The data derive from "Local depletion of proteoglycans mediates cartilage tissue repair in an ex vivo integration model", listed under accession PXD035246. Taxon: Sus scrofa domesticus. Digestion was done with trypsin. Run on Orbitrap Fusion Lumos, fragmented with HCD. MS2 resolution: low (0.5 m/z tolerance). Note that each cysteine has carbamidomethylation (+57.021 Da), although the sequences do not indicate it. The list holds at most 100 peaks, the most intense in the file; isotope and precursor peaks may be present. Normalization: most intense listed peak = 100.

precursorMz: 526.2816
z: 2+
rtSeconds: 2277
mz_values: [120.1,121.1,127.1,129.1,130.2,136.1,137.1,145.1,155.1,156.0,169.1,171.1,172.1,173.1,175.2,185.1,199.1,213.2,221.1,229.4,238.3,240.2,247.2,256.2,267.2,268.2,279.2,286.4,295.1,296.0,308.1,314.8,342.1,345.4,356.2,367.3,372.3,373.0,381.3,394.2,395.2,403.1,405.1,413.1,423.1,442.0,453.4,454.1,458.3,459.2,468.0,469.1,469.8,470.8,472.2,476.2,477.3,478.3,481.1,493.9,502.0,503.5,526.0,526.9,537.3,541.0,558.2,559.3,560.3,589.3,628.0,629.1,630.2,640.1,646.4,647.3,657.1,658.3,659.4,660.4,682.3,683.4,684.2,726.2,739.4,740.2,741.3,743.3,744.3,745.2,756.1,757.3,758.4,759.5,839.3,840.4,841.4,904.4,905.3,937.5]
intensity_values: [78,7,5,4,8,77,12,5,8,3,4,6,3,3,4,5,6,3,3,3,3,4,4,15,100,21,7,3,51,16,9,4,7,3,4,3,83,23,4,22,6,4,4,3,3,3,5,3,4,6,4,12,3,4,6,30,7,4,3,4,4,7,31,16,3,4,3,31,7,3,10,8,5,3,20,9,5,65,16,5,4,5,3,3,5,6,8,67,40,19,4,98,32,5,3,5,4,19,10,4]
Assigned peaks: y1 at 155.1 | y2 at 256.2 | y4 at 472.2 | y5 at 559.3 | y6 at 658.3 | y7 at 757.3 | y8 at 904.4 | b2 at 295.1 | b3 at 394.2 | y7-H2O at 739.4 | a2 at 267.2 | b3+i at 395.2 | y5+i at 560.3 | y6+i at 659.4 | y7+i at 758.4 | y8+i at 905.3
First choice: FFVVSSETK[Label:13C(6)15N(2)]
Confidence: firm, 99%
Modifications: a heavy SILAC label on K9
Formula: C43[13C]6H74N8[15N]2O15
Calculated monoisotopic mass: 1050.5477 Da
Precursor mass error: +0.9 ppm
Explained intensity: 36%
Backbone bonds with an ion: 7 of 8
Source protein: Basigin (BSG, A0A0B8RT65)
Protein positions: 158-166
Neutral mass: 1050.549 Da
Residues the ladder does not order: S6-E7